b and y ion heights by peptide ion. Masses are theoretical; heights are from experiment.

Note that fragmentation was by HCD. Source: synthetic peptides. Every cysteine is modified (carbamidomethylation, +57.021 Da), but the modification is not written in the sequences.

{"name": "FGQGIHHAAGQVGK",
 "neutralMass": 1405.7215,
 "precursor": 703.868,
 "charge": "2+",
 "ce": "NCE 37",
 "ms2": [[204.134, 100, "y2"], [630.357, 53, "y7"], [303.203, 46, "y3"], [767.416, 44, "y8"], [1104.533, 43, "b11"], [147.113, 40, "y1"], [640.320, 38, "b6"], [904.475, 34, "y9"], [976.475, 33, "b10"], [552.770, 32, "b11++"], [919.453, 31, "b9"], [777.379, 29, "b7"], [848.416, 26, "b8"], [390.177, 22, "b4"], [488.283, 18, "y5"], [559.320, 18, "y6"], [460.230, 15, "b9++"], [205.097, 8, "b2"], [488.741, 7, "b10++"], [452.741, 6, "y9++"], [333.156, 5, "b3"], [1203.602, 5, "b12"]]}

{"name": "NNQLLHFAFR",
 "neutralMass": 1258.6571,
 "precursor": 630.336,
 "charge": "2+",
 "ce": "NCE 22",
 "ms2": [[677.352, 100, "y5"], [790.436, 100, "y6"], [357.152, 50, "b3"], [540.293, 50, "y4"], [903.520, 50, "y7"]]}

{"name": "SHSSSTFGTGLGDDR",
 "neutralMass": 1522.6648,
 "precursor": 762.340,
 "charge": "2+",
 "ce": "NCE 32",
 "ms2": [[225.098, 100, "b2"], [1299.581, 64, "y13"], [1212.549, 32, "y12"], [290.146, 29, "y2"], [312.130, 22, "b3"], [790.369, 22, "y8"], [937.437, 20, "y9"], [1125.517, 16, "y11"], [1038.485, 14, "y10"], [175.119, 13, "y1"], [718.824, 11, "y14++"], [632.300, 9, "y6"], [733.348, 5, "y7"], [399.162, 4, "b4"], [462.194, 4, "y4"], [486.194, 3, "b5"], [575.278, 3, "y5"], [734.310, 3, "b7"], [1234.533, 3, "b13"], [405.173, 2, "y3"], [587.242, 2, "b6"], [1062.485, 1, "b11"]]}

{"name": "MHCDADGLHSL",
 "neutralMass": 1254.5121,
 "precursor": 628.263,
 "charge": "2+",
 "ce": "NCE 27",
 "ms2": [[269.107, 100, "b2"], [987.420, 79, "y9"], [562.743, 71, "y10++"], [519.200, 42, "b9++"], [900.334, 37, "b8"], [110.071, 26, "Imm-H"], [356.193, 24, "y3"], [827.389, 16, "y8"], [429.137, 13, "b3"], [526.298, 13, "y5"], [730.228, 11, "b6"], [712.362, 8, "y7"], [219.134, 5, "y2"], [544.164, 5, "b4"], [641.325, 5, "y6"], [787.250, 5, "b7"], [1124.479, 5, "y10"], [615.201, 3, "b5"], [1037.393, 3, "b9"]]}

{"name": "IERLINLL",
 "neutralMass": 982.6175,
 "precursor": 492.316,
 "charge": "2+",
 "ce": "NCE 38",
 "ms2": [[739.446, 100, "b6"], [625.403, 26, "b5"], [132.102, 22, "y1"], [399.235, 18, "b3"], [512.319, 18, "b4"], [245.186, 8, "y2"], [852.530, 8, "b7"], [870.541, 6, "y7"], [243.134, 3, "b2"], [370.227, 3, "b6++"], [741.498, 3, "y6"]]}

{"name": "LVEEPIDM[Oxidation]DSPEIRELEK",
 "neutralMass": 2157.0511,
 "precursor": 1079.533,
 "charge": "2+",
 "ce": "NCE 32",
 "ms2": [[844.414, 100, "y14++"], [1100.595, 89, "y9"], [213.160, 87, "b2"], [1013.563, 58, "y8"], [342.202, 51, "b3"], [1477.684, 35, "y12"], [1687.821, 34, "y14"], [674.383, 24, "y5"], [787.467, 24, "y6"], [1215.622, 24, "y10"], [471.245, 22, "b4"], [1362.657, 22, "y11"], [739.346, 19, "y12++"], [973.457, 18, "y16++"], [276.155, 15, "y2"], [908.935, 12, "y15++"], [941.959, 11, "b16++"], [147.113, 10, "y1"], [568.298, 10, "b5"], [681.832, 9, "y11++"], [389.239, 8, "y3"], [681.382, 8, "b6"], [1882.910, 8, "b16"], [518.282, 5, "y4"]]}

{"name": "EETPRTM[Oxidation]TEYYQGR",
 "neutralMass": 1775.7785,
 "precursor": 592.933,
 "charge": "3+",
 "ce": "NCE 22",
 "ms2": [[709.330, 100, "y11++"], [686.326, 94, "y5"], [759.854, 68, "y12++"], [523.262, 57, "y4"], [360.199, 20, "y3"], [343.666, 19, "y5++"], [259.092, 15, "b2"], [815.368, 13, "y6"], [232.140, 10, "y2"], [660.804, 10, "y10++"], [916.416, 10, "y7"], [262.135, 8, "y4++"], [458.712, 8, "y7++"], [824.375, 5, "y13++"], [360.140, 4, "b3"], [582.753, 4, "y9++"], [408.188, 3, "y6++"], [546.237, 3, "b9++"], [627.769, 2, "b10++"], [532.229, 1, "y8++"], [1091.467, 1, "b9"]]}

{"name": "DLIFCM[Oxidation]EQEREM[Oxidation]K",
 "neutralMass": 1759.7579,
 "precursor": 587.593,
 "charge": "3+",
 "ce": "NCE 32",
 "ms2": [[710.289, 100, "y10++"], [229.118, 69, "b2"], [636.755, 51, "y9++"], [766.831, 38, "y11++"], [965.436, 16, "y7"], [342.202, 13, "b3"], [579.292, 12, "y4"], [147.113, 10, "y1"], [294.148, 10, "y2"], [1112.471, 10, "y8"], [556.739, 9, "y8++"], [669.794, 8, "b10++"], [708.334, 8, "y5"], [836.393, 4, "y6"], [483.221, 3, "y7++"]]}

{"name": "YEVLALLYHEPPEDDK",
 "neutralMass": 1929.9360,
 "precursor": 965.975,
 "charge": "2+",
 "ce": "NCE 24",
 "ms2": [[700.315, 100, "y6"], [1231.636, 40, "b10"], [1129.480, 37, "y9"], [392.182, 31, "b3"], [1242.564, 30, "y10"], [262.140, 28, "y2"], [293.113, 27, "b2"], [576.303, 23, "b5"], [689.387, 23, "b6"], [819.922, 18, "y14++"], [829.357, 18, "y7"], [1355.648, 18, "y11"], [1426.685, 17, "y12"], [802.471, 16, "b7"], [770.388, 15, "y13++"], [377.167, 11, "y3"], [1102.593, 11, "b9"], [603.262, 10, "y5"], [505.266, 9, "b4"], [1669.811, 9, "b14"], [147.113, 8, "y1"], [713.846, 8, "y12++"], [965.534, 8, "b8"], [1539.769, 6, "y13"], [1328.688, 4, "b11"], [678.328, 3, "y11++"], [884.444, 3, "y15++"], [1554.784, 3, "b13"], [1784.838, 3, "b15"], [506.209, 2, "y4"], [892.923, 2, "b15++"], [1638.837, 1, "y14"]]}

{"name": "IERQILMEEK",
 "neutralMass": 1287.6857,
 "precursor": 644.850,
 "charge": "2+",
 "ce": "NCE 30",
 "ms2": [[1013.545, 100, "b8"], [1142.587, 55, "b9"], [276.155, 52, "y2"], [753.462, 52, "b6"], [884.502, 52, "b7"], [147.113, 40, "y1"], [640.378, 25, "b5"], [536.238, 22, "y4"], [649.323, 12, "y5"], [243.134, 10, "b2"], [405.198, 10, "y3"], [523.787, 10, "y8++"], [399.235, 5, "b3"], [527.294, 2, "b4"], [588.308, 2, "y9++"], [762.407, 2, "y6"], [890.465, 2, "y7"]]}

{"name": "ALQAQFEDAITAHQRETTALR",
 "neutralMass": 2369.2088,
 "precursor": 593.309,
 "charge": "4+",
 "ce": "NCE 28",
 "ms2": [[929.974, 100, "y16++"], [642.344, 96, "y11++"], [791.918, 74, "y14++"], [856.440, 61, "y15++"], [620.318, 45, "y16+++"], [698.886, 44, "y12++"], [734.405, 44, "y13++"], [686.684, 39, "y18+++"], [185.128, 35, "b2"], [313.187, 27, "b3"], [571.296, 26, "y15+++"], [591.821, 26, "y10++"], [994.003, 17, "y17++"], [556.302, 16, "y9++"], [528.281, 15, "y14+++"], [729.370, 15, "y19+++"], [489.939, 11, "y13+++"], [384.224, 10, "b4"], [428.565, 10, "y11+++"], [663.005, 10, "y17+++"], [466.260, 7, "y12+++"], [175.119, 6, "y1"], [487.773, 6, "y8++"], [903.421, 5, "b8"], [1029.522, 5, "y18++"], [690.378, 4, "y6"], [371.204, 2, "y9+++"], [423.743, 2, "y7++"], [512.283, 2, "b5"], [561.336, 2, "y5"], [974.458, 2, "b9"]]}